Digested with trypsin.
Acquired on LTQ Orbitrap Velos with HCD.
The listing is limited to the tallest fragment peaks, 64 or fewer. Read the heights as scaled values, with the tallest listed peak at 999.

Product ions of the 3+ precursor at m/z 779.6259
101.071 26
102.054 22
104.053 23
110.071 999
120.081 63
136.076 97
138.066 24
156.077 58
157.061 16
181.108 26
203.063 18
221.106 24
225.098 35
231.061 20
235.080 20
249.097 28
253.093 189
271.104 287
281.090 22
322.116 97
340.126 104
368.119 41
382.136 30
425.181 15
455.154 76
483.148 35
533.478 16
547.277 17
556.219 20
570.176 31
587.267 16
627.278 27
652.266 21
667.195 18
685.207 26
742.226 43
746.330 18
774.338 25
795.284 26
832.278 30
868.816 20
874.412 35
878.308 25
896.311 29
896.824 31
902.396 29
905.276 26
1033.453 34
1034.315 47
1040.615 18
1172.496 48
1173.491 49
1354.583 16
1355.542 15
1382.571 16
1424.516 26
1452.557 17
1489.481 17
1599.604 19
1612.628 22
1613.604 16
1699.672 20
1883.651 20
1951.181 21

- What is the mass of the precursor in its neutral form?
  Using (m/z − 1.00728) × 3, the mass is 2335.856 Da.

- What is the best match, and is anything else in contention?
  SDHDDDGYEMPDREEFQHD
Confidence: confident

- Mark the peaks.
  110.071 [Imm-H], 271.104 [y2], 253.093 [y2-H2O], 340.126 [b3], 136.076 [Imm-Y], 322.116 [b3-H2O], 455.154 [b4], 120.081 [Imm-F], 1173.491 [y9 M+1], 1172.496 [y9], 1034.315 [b9], 742.226 [b7], 368.119 [int(DHD)], 483.148 [int(DHDD)], 570.176 [b5], 382.136 [y3-NH3], 896.311 [b15^2], 101.071 [Imm-Q], 685.207 [b6], 905.276 [b8], 774.338 [int(PDREEF)], 104.053 [Imm-M], 102.054 [Imm-E], 652.266 [y10^2], 231.061 [int(DD)], 203.063 [b2], 667.195 [b6-H2O]

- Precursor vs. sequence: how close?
  A theoretical m/z of 779.6259 puts the error at -0.1 ppm.

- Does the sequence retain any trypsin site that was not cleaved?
  The number of missed sites is 1: after R13.

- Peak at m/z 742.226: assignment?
  The ion b7 gives the peak at m/z 742.226; it corresponds to the first 7 residues (SDHDDDG), charge 1+.